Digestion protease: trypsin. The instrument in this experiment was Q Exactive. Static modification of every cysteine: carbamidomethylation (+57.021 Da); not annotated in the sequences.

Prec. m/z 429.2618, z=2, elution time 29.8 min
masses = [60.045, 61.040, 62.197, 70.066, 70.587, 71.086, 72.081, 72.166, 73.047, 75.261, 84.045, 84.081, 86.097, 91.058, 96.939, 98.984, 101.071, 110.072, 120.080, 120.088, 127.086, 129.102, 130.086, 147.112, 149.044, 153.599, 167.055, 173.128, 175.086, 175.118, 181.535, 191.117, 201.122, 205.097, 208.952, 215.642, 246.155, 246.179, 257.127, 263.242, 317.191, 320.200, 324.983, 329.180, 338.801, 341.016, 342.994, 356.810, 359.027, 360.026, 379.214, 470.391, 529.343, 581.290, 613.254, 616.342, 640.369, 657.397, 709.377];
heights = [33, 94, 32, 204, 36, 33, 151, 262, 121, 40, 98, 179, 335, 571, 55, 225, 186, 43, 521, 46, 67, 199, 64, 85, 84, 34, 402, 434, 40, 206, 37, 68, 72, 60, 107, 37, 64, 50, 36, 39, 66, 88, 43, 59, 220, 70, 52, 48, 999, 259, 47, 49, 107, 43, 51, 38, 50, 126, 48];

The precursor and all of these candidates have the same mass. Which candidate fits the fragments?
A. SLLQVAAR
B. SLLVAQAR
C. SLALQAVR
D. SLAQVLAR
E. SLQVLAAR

The answer is SLQVLAAR, option E. How many b and y ions does each candidate match? 5 for A, 4 for B, 3 for C, 4 for D and 8 for E.

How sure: firm, 99%
Fragment annotation: 173.128 -> a2; 86.097 -> imm L/I; 175.118 -> y1; 101.071 -> imm Q; 72.081 -> imm V; 657.397 -> y6; 529.343 -> y5; 84.045 -> imm Q-NH3; 201.122 -> b2; 317.191 -> y3; 246.155 -> y2; 329.180 -> b3; 640.369 -> y6-NH3; 215.642 -> y4^2+; 60.045 -> a1